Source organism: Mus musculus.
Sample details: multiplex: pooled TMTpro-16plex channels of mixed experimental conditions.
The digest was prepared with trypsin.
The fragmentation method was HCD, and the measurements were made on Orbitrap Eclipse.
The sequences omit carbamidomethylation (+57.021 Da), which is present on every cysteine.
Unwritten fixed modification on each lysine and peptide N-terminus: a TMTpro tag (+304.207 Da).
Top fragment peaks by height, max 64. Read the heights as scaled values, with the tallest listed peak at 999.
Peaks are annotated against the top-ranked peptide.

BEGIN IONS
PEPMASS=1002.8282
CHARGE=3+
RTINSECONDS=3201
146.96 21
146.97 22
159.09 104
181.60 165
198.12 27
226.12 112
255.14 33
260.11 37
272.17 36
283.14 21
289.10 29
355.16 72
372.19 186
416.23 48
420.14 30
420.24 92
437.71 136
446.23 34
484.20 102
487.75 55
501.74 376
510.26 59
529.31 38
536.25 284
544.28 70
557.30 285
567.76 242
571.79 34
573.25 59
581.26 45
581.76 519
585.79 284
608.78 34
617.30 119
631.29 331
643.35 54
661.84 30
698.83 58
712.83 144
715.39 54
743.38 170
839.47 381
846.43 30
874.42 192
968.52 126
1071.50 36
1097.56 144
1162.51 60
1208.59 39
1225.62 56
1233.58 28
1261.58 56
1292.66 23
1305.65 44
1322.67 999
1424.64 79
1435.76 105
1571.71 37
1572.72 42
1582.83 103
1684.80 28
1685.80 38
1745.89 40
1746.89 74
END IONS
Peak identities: 272.17 (y2 +PR); 416.23 (y4 +GS); 544.28 (y5 +Q); 643.35 (y6 +V); 839.47 (y8 +PV); 968.52 (y9 +E); 1097.56 (y10 +E); 1225.62 (y11 +Q); 1322.67 (y12 +P); 661.84 (y12^2); 1435.76 (y13 +L); 1582.83 (y14 +F); 1745.89 (y15 +Y); 420.24 (b1 +D); 557.30 (b2 +H); 743.38 (b3 +W); 372.19 (b3^2); 874.42 (b4 +M); 437.71 (b4^2); 501.74 (b5^2 +Q); 1162.51 (b6 +C); 581.76 (b6^2); 1261.58 (b7 +V); 631.29 (b7^2); 1424.64 (b8 +Y); 712.83 (b8^2); 1571.71 (b9 +F); 1684.80 (b10 +L); 255.14 (y2-17); 1208.59 (y11-17); 1305.65 (y12-17); 573.25 (b6-17^2); 529.31 (a2); 715.39 (a3); 846.43 (a4); 1233.58 (a7); 198.12 (int PQ-28); 226.12 (int PQ); 260.11 (int MQ); 289.10 (int QC); 355.16 (int PQE); 420.14 (int MQC); 484.20 (int PQEE); 581.26 (int PQEEP); 159.09 (imm W); 1572.72 (b9 13C); 1685.80 (b10 13C); 1746.89 (y15 13C)
Potential peptides:
* DHWMQCVYFLPQEEPVVQGSPR, probability 99%
Mods: only the fixed ones | Calculated monoisotopic mass: 3005.4489 Da | Intensity explained: 80% | From protein: Protein arginine N-methyltransferase 7 (Prmt7, Q922X9) | Organism: Mus musculus | Neutral mass: 3005.463 Da | Residues whose order the peaks leave open: P15-V16, G19-S20, P21-R22